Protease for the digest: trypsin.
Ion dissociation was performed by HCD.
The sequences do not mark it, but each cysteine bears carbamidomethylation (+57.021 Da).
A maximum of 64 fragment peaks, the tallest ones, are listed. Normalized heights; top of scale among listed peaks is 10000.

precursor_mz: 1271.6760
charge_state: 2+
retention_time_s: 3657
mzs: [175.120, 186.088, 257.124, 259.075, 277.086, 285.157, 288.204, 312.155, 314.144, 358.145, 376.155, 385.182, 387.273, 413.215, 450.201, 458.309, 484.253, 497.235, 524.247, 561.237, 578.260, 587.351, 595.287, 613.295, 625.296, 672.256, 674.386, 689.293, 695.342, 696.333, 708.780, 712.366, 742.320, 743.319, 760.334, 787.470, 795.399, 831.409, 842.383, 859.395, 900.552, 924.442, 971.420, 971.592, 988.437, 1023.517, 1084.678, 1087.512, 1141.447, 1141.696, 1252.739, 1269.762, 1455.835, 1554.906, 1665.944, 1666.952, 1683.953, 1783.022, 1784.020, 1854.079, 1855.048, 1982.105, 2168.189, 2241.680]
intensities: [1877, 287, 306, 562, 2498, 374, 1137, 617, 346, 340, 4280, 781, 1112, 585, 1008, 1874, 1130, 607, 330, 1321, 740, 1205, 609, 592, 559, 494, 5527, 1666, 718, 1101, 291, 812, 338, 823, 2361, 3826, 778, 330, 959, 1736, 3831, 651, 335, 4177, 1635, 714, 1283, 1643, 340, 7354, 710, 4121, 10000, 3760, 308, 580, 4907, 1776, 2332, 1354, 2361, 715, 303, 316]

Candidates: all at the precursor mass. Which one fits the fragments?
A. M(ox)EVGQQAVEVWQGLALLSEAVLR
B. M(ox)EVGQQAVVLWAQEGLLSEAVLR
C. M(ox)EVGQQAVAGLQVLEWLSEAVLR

It's A: M(ox)EVGQQAVEVWQGLALLSEAVLR. Matched b and y ions per candidate: 26 for A, 18 for B and 17 for C.

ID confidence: confident, 99%
Labelled peaks: 175.120 is y1+; 288.204 is y2+; 387.273 is y3+; 458.309 is y4+; 587.351 is y5+; 674.386 is y6+; 787.470 is y7+; 900.552 is y8+; 971.592 is y9+; 1084.678 is y10+; 1141.696 is y11+; 1269.762 is y12+; 1455.835 is y13+; 1554.906 is y14+; 1683.953 is y15+; 1783.022 is y16+; 1854.079 is y17+; 1982.105 is y18+; 277.086 is b2+; 376.155 is b3+; 561.237 is b5+; 689.293 is b6+; 760.334 is b7+; 859.395 is b8+; 988.437 is b9+; 1087.512 is b10+; 1252.739 is y12-NH3+; 1665.944 is y15-H2O+; 259.075 is b2-H2O+; 312.155 is b3-CH4SO+; 358.145 is b3-H2O+; 497.235 is b5-CH4SO+; 625.296 is b6-CH4SO+; 696.333 is b7-CH4SO+; 742.320 is b7-H2O+; 795.399 is b8-CH4SO+; 842.383 is b8-NH3+; 924.442 is b9-CH4SO+; 971.420 is b9-NH3+; 1023.517 is b10-CH4SO+; 831.409 is a8+; 186.088 is int GQ; 257.124 is int QQ; 285.157 is int VGQ; 385.182 is int GQQA; 413.215 is int VGQQ; 1666.952 is y15-H2O+ iso1; 1784.020 is y16+ iso1